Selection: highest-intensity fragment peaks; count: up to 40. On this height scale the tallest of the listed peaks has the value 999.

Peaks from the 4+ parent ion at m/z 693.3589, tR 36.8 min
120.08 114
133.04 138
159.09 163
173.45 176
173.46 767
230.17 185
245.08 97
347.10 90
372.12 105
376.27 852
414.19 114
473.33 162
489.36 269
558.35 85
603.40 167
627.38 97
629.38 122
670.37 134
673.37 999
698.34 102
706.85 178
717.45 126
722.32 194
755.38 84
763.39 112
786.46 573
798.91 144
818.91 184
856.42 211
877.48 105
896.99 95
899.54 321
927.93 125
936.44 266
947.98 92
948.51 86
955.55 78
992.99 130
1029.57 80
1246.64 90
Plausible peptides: unassigned

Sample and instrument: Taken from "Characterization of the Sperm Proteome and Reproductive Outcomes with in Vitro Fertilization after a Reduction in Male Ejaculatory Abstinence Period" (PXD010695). Sample from Homo sapiens. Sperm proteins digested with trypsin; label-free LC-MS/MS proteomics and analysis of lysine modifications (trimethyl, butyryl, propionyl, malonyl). Proteins were digested with trypsin. The measurements used Orbitrap Fusion as the mass spectrometer and HCD for fragmentation.